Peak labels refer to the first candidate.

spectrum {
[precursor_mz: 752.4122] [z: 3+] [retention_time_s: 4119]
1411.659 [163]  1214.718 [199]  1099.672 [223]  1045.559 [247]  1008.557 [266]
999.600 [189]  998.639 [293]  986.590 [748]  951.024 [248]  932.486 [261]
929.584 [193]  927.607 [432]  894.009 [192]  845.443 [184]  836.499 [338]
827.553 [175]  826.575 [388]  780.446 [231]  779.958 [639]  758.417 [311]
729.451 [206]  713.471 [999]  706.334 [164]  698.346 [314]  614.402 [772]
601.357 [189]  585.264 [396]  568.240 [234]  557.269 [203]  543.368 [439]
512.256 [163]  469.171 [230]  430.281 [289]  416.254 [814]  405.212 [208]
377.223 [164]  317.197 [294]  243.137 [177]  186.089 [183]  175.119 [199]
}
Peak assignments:
175.119,y1
186.089,b2
317.197,y3
430.281,y4
543.368,y5
557.269,a7
585.264,b7
614.402,y6
698.346,b8
713.471,y7
927.607,y9
998.639,y10
1214.718,y12
1411.659,b16-18
Putative peptide: (cam)-AGEGGGVIQGSASEATLVALLAAR, probability 45% / AGE(cam)GGGVIQGSASEATLVALLAAR, probability 5% / another sequence or form, probability 50%
The fragments leave the site open.

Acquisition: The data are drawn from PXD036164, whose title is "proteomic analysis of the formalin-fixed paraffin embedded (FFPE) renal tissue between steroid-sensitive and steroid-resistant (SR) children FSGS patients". Organism: Homo sapiens. The sample: material: kidney biopsy, formalin-fixed paraffin-embedded; clinical group: focal segmental glomerulosclerosis (children). Digested with trypsin. Spectra were recorded on Q Exactive HF using HCD fragmentation.